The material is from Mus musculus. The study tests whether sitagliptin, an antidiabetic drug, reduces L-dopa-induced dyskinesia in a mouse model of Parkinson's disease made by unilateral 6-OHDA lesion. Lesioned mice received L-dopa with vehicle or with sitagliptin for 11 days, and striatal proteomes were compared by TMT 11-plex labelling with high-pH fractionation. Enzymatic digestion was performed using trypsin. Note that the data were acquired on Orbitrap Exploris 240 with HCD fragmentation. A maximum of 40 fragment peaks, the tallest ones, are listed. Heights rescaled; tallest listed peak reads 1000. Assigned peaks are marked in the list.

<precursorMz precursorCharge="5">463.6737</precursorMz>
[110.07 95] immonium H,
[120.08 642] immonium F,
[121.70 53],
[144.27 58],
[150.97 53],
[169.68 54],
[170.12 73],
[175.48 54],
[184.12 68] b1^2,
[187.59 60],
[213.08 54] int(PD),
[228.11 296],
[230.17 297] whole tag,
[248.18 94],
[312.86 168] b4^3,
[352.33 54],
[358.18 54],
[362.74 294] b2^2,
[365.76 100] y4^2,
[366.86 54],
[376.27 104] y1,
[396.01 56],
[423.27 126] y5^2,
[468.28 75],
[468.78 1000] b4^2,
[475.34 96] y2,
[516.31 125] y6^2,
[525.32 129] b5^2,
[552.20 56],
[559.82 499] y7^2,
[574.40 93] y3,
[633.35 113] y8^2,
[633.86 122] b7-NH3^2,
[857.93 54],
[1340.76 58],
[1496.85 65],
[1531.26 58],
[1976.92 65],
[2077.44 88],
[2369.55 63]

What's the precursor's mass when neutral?
M = (m/z − 1.00728) × 5 = 2313.332 Da.

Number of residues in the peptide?
The peptide has 13 residues.

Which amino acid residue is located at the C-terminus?
It is lysine (K).

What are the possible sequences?
#1 [TMT6plex]-HK[TMT6plex]PDLFSWDRVVK[TMT6plex] (confidence 99%)

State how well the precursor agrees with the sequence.
The theoretical m/z is 463.6786, which gives an error of -10.6 ppm.

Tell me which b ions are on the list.
b1, b2, b4 and b5.

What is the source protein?
Utrophin (Utrn, E9Q6R7), residues 192 to 204; it is shared, with other genes numbering 1.

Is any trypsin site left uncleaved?
Number missed: 1, directly after R10.